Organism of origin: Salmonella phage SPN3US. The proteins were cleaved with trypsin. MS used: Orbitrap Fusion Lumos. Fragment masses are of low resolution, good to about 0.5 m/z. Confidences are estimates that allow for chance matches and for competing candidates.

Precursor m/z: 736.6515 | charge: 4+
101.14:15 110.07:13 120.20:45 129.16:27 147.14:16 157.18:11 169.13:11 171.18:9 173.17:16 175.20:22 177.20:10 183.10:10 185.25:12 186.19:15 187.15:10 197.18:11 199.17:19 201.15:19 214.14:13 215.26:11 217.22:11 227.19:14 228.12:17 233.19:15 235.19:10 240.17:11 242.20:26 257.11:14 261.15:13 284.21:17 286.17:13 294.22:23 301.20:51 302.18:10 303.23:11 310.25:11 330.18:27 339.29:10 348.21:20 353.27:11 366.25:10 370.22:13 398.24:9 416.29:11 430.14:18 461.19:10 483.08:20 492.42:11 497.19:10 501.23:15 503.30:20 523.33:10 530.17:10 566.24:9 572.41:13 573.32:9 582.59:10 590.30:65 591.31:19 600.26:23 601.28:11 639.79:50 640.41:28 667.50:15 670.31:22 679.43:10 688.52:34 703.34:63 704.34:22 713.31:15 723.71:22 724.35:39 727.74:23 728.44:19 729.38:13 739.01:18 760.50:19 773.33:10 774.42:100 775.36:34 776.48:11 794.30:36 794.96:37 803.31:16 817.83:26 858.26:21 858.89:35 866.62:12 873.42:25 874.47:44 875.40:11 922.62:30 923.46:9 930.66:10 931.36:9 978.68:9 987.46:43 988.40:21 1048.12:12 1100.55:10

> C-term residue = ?
Arginine, symbol R.

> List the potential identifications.
1. YHEAVLQSVHNPVLQQLNVAISSLQR (confidence 99%)

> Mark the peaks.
[(110.07, "imm. H"), (175.20, "y1"), (301.20, "b2"), (303.23, "y2"), (398.24, "y3-H2O"), (416.29, "y3"), (430.14, "b3"), (501.23, "b4"), (503.30, "y4"), (590.30, "y5"), (591.31, "y5 iso1"), (600.26, "b5"), (601.28, "b5 iso1"), (639.79, "b11 2+ or y17 3+"), (688.52, "b12 2+"), (703.34, "y6"), (704.34, "y6 iso1"), (713.31, "b6"), (724.35, "b19 3+"), (774.42, "y7"), (775.36, "y7 iso1"), (794.30, "b14 2+"), (858.89, "b15 2+"), (873.42, "y8"), (922.62, "b16 2+"), (987.46, "y9"), (988.40, "y9 iso1"), (1100.55, "y10")]

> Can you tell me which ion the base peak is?
Ion: y7. m/z: 774.42. Corresponds to the last 7 residues (AISSLQR), charge 1+.

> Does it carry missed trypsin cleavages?
There are none.